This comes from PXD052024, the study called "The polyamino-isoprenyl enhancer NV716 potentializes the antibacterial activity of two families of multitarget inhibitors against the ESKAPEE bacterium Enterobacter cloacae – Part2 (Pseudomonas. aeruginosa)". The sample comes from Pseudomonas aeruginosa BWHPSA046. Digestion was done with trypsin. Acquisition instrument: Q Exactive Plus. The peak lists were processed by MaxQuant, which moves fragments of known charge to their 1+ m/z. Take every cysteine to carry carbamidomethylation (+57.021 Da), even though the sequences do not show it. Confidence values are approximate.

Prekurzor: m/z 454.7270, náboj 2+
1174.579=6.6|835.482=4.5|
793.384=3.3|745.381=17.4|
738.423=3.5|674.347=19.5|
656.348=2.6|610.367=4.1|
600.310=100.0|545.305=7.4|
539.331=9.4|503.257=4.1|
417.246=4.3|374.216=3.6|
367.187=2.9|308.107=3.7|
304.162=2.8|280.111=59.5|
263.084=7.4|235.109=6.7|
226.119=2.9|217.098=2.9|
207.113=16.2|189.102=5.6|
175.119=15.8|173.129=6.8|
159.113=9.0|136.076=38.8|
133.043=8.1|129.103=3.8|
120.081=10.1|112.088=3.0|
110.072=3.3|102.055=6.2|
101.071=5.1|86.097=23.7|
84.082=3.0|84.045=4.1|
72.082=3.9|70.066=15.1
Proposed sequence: YAEQIER
Certainty: 99%
Also possible: nothing close
Theoretical neutral mass: 907.4399 Da
Error: -0.5 ppm
Matched intensity: 38%
Bond coverage: 6 of 6
Fragment matches: {"136.076": "imm Y", "86.097": "imm L/I", "674.347": "y5", "745.381": "y6", "207.113": "a2", "175.119": "y1", "545.305": "y4", "235.109": "b2", "102.055": "imm E", "101.071": "imm Q", "417.246": "y3", "84.045": "imm E-H2O", "112.088": "imm R-NH3", "217.098": "b2-H2O", "304.162": "y2"}